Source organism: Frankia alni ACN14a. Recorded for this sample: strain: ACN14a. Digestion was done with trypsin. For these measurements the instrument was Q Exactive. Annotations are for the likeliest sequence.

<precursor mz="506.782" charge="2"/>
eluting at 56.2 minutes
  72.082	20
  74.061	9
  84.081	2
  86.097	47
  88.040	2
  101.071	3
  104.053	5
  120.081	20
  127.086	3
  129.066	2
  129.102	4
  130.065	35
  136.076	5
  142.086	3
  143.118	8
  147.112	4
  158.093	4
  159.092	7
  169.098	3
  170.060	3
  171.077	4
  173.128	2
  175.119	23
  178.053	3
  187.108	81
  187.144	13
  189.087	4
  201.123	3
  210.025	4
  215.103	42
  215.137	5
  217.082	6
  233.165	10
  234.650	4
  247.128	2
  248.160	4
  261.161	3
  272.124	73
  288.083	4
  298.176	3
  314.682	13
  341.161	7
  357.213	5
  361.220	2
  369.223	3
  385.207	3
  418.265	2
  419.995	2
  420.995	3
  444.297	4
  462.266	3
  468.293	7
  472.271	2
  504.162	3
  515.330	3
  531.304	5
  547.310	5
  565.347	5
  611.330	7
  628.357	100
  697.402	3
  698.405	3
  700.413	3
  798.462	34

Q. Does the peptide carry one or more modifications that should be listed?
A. None to report.

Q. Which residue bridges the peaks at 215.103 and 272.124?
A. Between the peaks lies a gap of 57.021, matching glycine (G), for which the residue mass is 57.021.

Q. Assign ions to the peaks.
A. 72.08 -> immonium V, 86.10 -> immonium L/I, 88.04 -> a1, 158.09 -> y1-NH3, 159.09 -> immonium W, 175.12 -> y1, 187.11 -> a2, 215.10 -> b2, 272.12 -> b3, 314.68 -> y5++, 341.16 -> int. PGW, 357.21 -> a4, 385.21 -> b4, 531.30 -> y4, 611.33 -> y5-NH3, 628.36 -> y5, 798.46 -> y7

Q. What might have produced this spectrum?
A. DVGLPGWLR (almost certain, 99%)

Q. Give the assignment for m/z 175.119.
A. m/z 175.119 = y1; the last residue (R), charge 1+.

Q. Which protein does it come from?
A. Histidinol-phosphate aminotransferase (hisC, Q0RFU7), residues 358 to 366.